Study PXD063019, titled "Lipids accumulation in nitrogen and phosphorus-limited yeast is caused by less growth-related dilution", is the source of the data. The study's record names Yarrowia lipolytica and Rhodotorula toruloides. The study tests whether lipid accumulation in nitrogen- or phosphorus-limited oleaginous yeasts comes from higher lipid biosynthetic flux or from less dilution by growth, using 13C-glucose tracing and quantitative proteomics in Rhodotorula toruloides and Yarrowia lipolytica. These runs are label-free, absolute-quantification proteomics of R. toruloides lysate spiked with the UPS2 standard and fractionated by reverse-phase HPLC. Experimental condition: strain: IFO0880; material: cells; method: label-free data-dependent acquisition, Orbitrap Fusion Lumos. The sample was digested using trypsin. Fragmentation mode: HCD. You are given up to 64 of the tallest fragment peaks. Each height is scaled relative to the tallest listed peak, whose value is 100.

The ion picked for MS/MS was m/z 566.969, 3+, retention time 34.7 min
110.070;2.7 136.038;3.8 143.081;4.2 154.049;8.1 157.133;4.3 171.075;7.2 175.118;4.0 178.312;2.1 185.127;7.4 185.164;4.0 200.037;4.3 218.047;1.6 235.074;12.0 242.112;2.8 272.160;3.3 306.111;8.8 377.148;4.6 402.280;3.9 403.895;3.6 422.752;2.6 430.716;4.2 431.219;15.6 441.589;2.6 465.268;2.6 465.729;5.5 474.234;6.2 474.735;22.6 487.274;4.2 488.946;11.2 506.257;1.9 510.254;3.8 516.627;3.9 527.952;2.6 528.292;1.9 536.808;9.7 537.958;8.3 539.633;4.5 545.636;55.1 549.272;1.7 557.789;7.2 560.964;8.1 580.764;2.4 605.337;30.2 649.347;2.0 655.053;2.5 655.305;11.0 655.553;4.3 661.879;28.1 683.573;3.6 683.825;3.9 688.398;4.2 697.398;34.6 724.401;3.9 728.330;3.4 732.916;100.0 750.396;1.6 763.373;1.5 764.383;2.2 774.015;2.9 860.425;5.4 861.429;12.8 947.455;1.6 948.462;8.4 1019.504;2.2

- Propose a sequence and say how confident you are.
  SM[+15.9949]AALHVERPTTLTR
Confidence: confident, 99%

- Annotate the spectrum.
    110.070 Imm-H
  143.081 internal-AA
  157.133 internal-AL-28
  171.075 b2-64
  175.118 y1
  185.127 internal-AL
  235.074 b2
  242.112 b3-64
  306.111 b3
  377.148 b4
  422.752 y7^2
  465.268 y12^3
  487.274 y8^2
  488.946 y13^3
  506.257 b9^2
  528.292 y9-17^2
  536.808 y9^2
  537.958 y14^3
  545.636 prec-64^3
  560.964 prec-18^3
  605.337 y10^2
  661.879 y11^2
  688.398 y6
  697.398 y12^2
  724.401 y13-17^2
  732.916 y13^2